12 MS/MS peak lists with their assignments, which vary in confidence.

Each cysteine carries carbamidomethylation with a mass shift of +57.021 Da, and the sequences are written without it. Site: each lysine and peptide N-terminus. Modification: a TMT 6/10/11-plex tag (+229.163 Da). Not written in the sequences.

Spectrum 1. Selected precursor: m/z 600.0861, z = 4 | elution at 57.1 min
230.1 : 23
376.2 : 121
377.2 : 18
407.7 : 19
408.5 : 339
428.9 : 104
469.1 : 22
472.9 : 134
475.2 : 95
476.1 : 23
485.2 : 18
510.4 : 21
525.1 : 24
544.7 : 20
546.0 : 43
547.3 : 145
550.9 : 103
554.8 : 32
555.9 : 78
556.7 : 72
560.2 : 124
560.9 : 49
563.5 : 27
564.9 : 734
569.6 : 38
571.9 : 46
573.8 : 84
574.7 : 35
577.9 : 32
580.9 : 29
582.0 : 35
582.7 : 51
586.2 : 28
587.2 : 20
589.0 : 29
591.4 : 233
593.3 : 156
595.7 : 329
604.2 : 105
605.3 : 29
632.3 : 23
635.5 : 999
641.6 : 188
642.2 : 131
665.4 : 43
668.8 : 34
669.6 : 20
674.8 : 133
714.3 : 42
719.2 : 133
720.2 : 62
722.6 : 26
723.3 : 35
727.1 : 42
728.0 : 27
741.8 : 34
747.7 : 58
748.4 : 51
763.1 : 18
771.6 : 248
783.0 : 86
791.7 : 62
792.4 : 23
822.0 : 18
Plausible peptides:
- IKDEPIDTGNHDEVK: near certain
Backbone bonds with an ion: 8 of 14
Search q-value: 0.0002
Protein match: Nesprin-1 (Syne1, Q6ZWR6)
Position in protein: 1150-1164
Residues whose order the peaks leave open: I1-D3, P5-D7, T8-N10
Assigned peaks: 376.2 y1, 377.2 y1 isotope, 408.5 b3^2, 428.9 y5^2, 472.9 b4^2, 475.2 y2, 476.1 y2 isotope, 560.2 b11^3, 564.9 y8^2, 586.2 y3-H2O, 595.7 precursor-H2O^4, 604.2 y3, 605.3 y3 isotope, 635.5 b7^2, 641.6 b13^3, 674.8 b14^3, 719.2 y4, 720.2 y4 isotope, 771.6 b10^2, 783.0 y12-H2O^2

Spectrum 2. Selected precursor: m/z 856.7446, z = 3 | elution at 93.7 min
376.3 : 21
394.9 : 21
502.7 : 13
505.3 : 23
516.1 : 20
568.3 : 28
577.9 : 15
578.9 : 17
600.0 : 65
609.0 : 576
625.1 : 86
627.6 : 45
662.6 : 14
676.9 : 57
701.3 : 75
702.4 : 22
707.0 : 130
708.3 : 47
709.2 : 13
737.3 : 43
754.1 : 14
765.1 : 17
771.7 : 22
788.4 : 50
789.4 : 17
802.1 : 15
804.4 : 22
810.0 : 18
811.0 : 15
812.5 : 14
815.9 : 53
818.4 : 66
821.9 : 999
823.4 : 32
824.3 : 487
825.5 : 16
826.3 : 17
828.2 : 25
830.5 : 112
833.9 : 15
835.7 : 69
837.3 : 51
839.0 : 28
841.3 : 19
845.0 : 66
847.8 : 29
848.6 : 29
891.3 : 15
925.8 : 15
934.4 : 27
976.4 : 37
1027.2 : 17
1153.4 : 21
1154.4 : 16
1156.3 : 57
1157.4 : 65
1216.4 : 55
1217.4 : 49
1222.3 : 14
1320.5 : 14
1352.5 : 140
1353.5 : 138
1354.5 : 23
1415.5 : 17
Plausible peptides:
- ASLS(+79.97)PM(+15.99)DEPVPDSESPVEK: very likely
- AS(+79.97)LSPM(+15.99)DEPVPDSESPVEK: long shot
Too few site-determining ions to place the modification firmly.
Backbone bonds with an ion: 6 of 18
Protein match: Microtubule-associated protein 1B (Map1b, P14873)
Position in protein: 1370-1388
Residues whose order the peaks leave open: A1-E8, P9-V10, P11-E14, P16-V17
Assigned peaks for the leading candidate: 376.3 y1, 505.3 y2, 609.0 y9^2, 701.3 y4, 702.4 y4 isotope, 707.0 y11^2, 737.3 a5, 788.4 y5, 789.4 y5 isotope, 824.3 precursor-H3PO4^3, 1156.3 b8, 1216.4 y9, 1217.4 y9 isotope, 1352.5 b10, 1353.5 b10 isotope

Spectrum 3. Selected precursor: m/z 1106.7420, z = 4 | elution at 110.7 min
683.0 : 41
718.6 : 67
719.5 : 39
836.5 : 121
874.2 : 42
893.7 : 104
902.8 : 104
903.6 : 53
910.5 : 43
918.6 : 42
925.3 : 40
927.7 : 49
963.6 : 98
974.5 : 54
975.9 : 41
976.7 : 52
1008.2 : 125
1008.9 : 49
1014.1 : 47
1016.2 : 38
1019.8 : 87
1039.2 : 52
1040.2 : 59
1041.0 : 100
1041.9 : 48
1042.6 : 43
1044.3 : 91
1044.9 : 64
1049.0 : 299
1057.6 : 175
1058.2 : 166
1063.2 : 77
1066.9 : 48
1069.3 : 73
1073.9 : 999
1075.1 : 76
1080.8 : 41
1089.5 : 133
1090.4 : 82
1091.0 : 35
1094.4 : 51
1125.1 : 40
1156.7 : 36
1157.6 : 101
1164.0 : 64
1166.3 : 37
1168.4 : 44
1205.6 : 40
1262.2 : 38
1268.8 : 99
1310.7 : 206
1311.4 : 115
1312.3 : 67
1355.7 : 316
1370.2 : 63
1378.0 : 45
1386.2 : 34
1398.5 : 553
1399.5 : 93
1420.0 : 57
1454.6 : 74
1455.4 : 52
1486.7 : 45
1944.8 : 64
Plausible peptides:
- LGLGIDEDDPTVDDTSAAVTEEM(+15.99)PPLEGDDDTSRMEEVD: very likely
Backbone bonds with an ion: 9 of 38
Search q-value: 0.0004
Protein match: Heat shock protein HSP 90-alpha (Hsp90aa1, P07901)
Position in protein: 695-733
Residues whose order the peaks leave open: L1-D8, P10-T11, D13-A18, T20-E21, E22-M23, P24-G28, D29-D39
Assigned peaks: 902.8 y16^2, 1008.2 b18^2, 1041.0 y18^2, 1042.6 b8, 1049.0 b19-H2O^2 or b19-NH3^2, 1057.6 b19^2, 1157.6 b9, 1205.6 y21^2, 1310.7 b23^2, 1311.4 y11, 1312.3 y11 isotope, 1355.7 b11, 1398.5 b25-H2O^2, 1454.6 b12, 1455.4 b12 isotope

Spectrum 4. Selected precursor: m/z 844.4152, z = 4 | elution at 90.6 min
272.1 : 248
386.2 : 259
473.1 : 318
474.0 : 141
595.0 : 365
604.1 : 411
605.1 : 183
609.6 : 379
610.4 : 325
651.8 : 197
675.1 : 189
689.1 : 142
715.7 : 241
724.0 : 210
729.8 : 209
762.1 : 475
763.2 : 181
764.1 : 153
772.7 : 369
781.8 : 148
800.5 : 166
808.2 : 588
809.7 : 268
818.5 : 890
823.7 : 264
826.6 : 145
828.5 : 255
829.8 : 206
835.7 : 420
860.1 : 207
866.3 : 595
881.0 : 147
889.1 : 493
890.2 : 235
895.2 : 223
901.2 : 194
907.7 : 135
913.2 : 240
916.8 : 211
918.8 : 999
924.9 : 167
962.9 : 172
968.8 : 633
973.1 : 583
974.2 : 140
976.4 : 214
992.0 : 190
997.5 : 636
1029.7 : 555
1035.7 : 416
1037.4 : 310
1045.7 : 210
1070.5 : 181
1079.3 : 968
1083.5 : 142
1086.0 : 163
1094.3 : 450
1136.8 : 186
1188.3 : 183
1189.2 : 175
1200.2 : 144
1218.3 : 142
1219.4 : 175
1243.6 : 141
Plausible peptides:
- SMLQSLSQNPDLAAQMQNPDTLSAMSNPR: near certain
Backbone bonds with an ion: 14 of 28
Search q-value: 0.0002
Protein match: Isoform 2 of Ubiquilin-1 (Ubqln1, Q8R317-2)
Position in protein: 396-424
Residues whose order the peaks leave open: S1-Q4, S5-L6, S7-N9, P10-L12, A14-Q15, M16-Q17, P19-L22, P28-R29
Assigned peaks: 272.1 y2, 386.2 y3, 473.1 y4, 604.1 y5, 605.1 y5 isotope, 651.8 y12^2, 675.1 y6, 689.1 b4, 715.7 y13^2 or b11^2, 762.1 y7, 763.2 y7 isotope, 781.8 y14^2, 881.0 y16^2, 916.8 y17^2, 973.1 y18^2 or b16^2, 976.4 b7 or y9, 1037.4 b17^2, 1079.3 y20^2, 1094.3 b18^2, 1188.3 y11, 1200.2 b20^2 or y22^2, 1218.3 b9, 1243.6 y23^2

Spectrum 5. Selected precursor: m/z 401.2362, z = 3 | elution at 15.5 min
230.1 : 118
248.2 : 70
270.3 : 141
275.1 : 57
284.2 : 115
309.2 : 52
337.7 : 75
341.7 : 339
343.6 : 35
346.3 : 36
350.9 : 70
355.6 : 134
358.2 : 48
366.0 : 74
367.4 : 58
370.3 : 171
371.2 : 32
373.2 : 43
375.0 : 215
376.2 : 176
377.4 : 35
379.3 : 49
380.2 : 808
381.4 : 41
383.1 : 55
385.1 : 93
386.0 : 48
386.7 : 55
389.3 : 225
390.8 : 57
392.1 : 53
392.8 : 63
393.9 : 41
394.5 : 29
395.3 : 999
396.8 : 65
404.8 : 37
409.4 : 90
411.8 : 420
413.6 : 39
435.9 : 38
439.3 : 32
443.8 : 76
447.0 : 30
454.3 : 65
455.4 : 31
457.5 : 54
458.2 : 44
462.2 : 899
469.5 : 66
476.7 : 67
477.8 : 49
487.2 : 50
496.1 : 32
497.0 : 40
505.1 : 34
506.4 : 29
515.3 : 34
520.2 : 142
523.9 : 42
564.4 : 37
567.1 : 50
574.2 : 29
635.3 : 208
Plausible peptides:
- HSLDGSK: very likely
Backbone bonds with an ion: 4 of 6
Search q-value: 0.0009
Protein match: Capping protein-inhibiting regulator of actin dynamics (Cracd, Q5PR69)
Position in protein: 1129-1135
Residues whose order the peaks leave open: H1-S2, S6-K7
Assigned peaks: 284.2 b3^2, 341.7 b4^2, 370.3 b5^2, 375.0 y5^2, 395.3 precursor-H2O^3, 409.4 y6-H2O^2, 520.2 y3, 635.3 y4

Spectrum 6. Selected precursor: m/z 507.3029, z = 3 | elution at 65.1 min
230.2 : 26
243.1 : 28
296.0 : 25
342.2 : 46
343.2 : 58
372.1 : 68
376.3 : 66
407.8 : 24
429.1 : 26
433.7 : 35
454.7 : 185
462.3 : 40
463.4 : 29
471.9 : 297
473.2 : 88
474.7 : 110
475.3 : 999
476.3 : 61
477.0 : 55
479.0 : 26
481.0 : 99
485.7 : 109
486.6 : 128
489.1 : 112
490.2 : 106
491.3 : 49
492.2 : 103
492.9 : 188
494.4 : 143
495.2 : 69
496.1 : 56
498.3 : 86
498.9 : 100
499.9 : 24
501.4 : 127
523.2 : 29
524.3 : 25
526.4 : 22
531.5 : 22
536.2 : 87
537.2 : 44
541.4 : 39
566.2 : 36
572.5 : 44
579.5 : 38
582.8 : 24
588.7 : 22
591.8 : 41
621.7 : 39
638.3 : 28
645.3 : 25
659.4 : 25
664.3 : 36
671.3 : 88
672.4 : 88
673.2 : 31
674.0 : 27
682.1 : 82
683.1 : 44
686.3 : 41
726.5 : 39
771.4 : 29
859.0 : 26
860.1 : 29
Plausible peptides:
- RPLFLQPTYR: likely
Assigned peaks: 492.9 b6^2, 501.4 precursor-H2O^3, 536.2 y4, 664.3 y5

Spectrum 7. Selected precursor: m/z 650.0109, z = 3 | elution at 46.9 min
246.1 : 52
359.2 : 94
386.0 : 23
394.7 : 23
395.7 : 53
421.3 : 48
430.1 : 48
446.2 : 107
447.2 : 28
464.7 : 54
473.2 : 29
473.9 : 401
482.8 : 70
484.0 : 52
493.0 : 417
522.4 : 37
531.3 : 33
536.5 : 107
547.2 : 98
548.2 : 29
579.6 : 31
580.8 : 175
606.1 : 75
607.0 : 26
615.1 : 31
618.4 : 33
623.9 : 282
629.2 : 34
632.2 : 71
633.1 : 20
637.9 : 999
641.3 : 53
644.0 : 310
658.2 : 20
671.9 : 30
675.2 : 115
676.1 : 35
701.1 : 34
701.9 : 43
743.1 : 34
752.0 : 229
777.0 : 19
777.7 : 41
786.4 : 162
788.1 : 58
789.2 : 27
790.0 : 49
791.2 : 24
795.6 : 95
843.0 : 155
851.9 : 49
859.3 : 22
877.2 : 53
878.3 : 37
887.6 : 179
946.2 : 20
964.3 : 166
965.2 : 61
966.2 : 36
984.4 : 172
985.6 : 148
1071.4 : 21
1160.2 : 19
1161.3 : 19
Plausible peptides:
- SSSDPSSSPVLQTSLAR: near certain
Backbone bonds with an ion: 11 of 16
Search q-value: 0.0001
Protein match: Importin-4 (Ipo4, Q8VI75)
Position in protein: 736-752
Residues whose order the peaks leave open: S1-D4, P5-S6, A16-R17
Assigned peaks: 359.2 y3, 446.2 y4, 447.2 y4 isotope, 473.2 b3-H2O, 473.9 b8-H2O^2, 482.8 b8^2, 493.0 y9^2, 531.3 b9^2, 536.5 y10^2, 547.2 y5, 548.2 y5 isotope, 579.6 y11^2, 580.8 b10^2, 606.1 b4, 607.0 b4 isotope, 644.0 precursor-H2O^3, 671.9 y13^2, 675.2 y6, 676.1 y6 isotope, 752.0 b13^2, 786.4 b14-H2O^2, 795.6 b14^2, 843.0 b15-H2O^2, 851.9 b15^2, 859.3 b7-H2O, 877.2 b7, 887.6 b16^2 or y8, 964.3 b8, 965.2 b8 isotope, 984.4 y9, 1071.4 y10

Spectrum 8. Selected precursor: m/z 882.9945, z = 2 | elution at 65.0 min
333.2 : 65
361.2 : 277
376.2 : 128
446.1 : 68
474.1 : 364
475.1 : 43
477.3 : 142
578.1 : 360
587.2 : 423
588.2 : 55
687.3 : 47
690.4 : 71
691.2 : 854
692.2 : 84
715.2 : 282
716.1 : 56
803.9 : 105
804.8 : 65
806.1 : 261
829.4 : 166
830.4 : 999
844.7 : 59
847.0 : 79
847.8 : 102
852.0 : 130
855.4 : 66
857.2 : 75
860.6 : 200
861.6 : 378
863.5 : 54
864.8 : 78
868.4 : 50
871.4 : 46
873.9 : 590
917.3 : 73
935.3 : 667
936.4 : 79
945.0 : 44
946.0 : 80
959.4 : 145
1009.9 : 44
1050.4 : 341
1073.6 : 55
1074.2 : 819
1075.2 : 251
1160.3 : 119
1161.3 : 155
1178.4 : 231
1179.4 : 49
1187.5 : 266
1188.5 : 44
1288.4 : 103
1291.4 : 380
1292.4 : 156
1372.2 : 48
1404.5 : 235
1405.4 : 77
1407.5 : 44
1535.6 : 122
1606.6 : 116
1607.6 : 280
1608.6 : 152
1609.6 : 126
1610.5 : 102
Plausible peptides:
- MILQDEDITTK: near certain
Backbone bonds with an ion: 10 of 10
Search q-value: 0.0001
Protein match: Plexin-A4 (Plxna4, Q80UG2)
Position in protein: 1562-1572
Residues whose order the peaks leave open: none
Assigned peaks: 333.2 a1, 361.2 b1, 376.2 y1, 446.1 a2, 474.1 b2, 475.1 b2 isotope, 477.3 y2, 578.1 y3, 587.2 b3, 588.2 b3 isotope, 687.3 a4, 691.2 y4, 692.2 y4 isotope, 715.2 b4, 716.1 b4 isotope, 806.1 y5, 830.4 b5, 873.9 precursor-H2O^2, 917.3 y6-H2O, 935.3 y6, 936.4 y6 isotope, 959.4 b6, 1050.4 y7, 1074.2 b7, 1075.2 b7 isotope, 1160.3 y8-H2O, 1161.3 y8-NH3, 1178.4 y8, 1179.4 y8 isotope, 1187.5 b8, 1188.5 b8 isotope, 1288.4 b9, 1291.4 y9, 1292.4 y9 isotope, 1404.5 y10, 1405.4 y10 isotope

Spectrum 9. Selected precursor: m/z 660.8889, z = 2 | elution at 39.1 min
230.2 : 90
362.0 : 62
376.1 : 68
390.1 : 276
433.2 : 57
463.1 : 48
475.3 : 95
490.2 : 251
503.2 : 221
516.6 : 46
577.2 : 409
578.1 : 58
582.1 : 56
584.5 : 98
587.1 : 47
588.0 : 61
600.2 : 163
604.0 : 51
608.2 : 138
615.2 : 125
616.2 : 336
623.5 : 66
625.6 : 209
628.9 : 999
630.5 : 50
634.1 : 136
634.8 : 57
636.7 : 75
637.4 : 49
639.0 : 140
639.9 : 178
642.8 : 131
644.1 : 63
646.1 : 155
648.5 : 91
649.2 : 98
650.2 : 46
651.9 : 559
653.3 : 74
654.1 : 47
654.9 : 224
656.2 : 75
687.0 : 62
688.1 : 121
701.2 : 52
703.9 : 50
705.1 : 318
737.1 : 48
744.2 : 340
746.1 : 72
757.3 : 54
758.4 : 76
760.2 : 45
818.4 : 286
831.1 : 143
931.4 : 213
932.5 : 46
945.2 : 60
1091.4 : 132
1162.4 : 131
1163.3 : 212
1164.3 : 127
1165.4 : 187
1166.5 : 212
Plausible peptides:
- CLLQSGGK: near certain
Backbone bonds with an ion: 7 of 7
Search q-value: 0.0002
Protein match: Protein arginine N-methyltransferase 9 (Prmt9, Q3U3W5)
Position in protein: 684-691
Residues whose order the peaks leave open: none
Assigned peaks: 362.0 a1, 376.1 y1, 390.1 b1, 433.2 y2, 490.2 y3, 503.2 b2, 577.2 y4, 578.1 y4 isotope, 616.2 b3, 651.9 precursor-H2O^2, 688.1 y5-NH3, 705.1 y5, 744.2 b4, 818.4 y6, 931.4 y7, 932.5 y7 isotope, 945.2 b7

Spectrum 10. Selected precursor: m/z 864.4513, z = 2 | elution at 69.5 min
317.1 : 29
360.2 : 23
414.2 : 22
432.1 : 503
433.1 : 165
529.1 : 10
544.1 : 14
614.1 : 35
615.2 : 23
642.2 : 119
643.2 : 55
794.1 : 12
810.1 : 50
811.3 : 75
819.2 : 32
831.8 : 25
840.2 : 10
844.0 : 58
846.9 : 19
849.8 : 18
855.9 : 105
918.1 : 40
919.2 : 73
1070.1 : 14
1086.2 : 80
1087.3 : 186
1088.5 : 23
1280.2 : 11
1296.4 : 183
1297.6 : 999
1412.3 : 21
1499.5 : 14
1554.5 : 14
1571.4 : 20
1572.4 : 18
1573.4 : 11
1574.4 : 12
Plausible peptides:
- SDPLPAPSQCALSR: very likely
Backbone bonds with an ion: 5 of 13
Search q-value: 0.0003
Protein match: Constitutive coactivator of PPAR-gamma-like protein 2 (Fam120c, Q8C3F2)
Position in protein: 1041-1054
Residues whose order the peaks leave open: P5-A6, P7-R14
Assigned peaks: 317.1 b1, 414.2 b2-H2O, 432.1 b2, 433.1 b2 isotope, 529.1 b3, 614.1 a4, 642.2 b4, 643.2 b4 isotope, 810.1 b6, 918.1 y8, 1086.2 y10, 1296.4 y12

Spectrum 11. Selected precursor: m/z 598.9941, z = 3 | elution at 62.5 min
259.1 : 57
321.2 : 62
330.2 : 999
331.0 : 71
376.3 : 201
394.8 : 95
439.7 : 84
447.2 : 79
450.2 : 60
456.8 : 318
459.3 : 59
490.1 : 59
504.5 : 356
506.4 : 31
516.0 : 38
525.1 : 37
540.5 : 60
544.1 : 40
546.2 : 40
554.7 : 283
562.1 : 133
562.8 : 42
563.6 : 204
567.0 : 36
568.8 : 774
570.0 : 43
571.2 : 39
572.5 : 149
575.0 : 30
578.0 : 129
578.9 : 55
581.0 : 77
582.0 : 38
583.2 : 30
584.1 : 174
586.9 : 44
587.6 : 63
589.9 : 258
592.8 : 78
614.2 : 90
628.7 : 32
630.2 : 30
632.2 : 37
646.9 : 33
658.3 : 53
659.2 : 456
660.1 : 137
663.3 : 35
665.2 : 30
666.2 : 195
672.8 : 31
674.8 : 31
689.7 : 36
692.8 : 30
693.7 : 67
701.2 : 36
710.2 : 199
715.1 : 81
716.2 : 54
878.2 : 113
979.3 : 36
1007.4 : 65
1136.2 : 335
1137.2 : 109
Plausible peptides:
- QFPLYEEPDAK: near certain
Backbone bonds with an ion: 7 of 10
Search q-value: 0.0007
Protein match: A-kinase anchor protein 8 (Akap8, Q9DBR0)
Position in protein: 304-314
Residues whose order the peaks leave open: Q1-L4
Assigned peaks: 330.2 y4^2 or a1, 376.3 y1, 394.8 y5^2, 439.7 b5^2, 447.2 y2, 459.3 y6^2, 504.5 b6^2, 540.5 y7^2, 544.1 y3-H2O, 562.1 y3, 568.8 b7^2, 584.1 b3-H2O, 659.2 y4, 660.1 y4 isotope, 666.2 b9-H2O^2 or b9-NH3^2, 674.8 b9^2, 710.2 b10^2 or y10-H2O^2, 715.1 b4, 878.2 b5, 1007.4 b6, 1136.2 b7, 1137.2 b7 isotope

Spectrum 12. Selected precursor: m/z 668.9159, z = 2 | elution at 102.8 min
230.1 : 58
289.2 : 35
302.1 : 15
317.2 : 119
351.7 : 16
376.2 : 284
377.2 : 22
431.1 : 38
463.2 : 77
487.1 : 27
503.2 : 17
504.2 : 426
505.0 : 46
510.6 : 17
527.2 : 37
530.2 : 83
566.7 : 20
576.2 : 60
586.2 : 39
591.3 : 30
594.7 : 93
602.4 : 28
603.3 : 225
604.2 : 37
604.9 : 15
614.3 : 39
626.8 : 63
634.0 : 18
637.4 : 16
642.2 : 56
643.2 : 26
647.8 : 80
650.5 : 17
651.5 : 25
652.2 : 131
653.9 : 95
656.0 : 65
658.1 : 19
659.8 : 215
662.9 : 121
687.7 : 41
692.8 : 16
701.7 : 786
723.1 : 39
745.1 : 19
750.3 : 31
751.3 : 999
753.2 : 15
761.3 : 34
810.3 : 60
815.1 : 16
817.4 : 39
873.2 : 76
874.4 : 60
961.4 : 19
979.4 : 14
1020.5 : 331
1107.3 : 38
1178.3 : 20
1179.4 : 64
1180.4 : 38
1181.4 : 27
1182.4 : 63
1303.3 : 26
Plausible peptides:
- SPISFLSK: near certain
Backbone bonds with an ion: 6 of 7
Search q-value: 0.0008
Protein match: [F-actin]-monooxygenase MICAL3 (Mical3, Q8CJ19)
Position in protein: 649-656
Residues whose order the peaks leave open: P2-I3
Assigned peaks: 289.2 a1, 317.2 b1, 376.2 y1, 377.2 y1 isotope, 463.2 y2, 527.2 b3, 576.2 y3, 586.2 a4, 614.3 b4, 659.8 precursor-H2O^2, 761.3 b5, 874.4 b6, 1020.5 y7

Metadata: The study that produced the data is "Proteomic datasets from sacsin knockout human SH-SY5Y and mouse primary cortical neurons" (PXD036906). Species sampled: Mus musculus. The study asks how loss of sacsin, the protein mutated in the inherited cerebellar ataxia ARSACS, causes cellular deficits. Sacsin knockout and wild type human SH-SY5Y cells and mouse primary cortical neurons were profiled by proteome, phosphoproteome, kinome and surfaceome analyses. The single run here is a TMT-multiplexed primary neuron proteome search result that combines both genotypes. The enzyme used for digestion was trypsin. Note that fragmentation was by CID. Fragment m/z values are accurate only to about 0.5.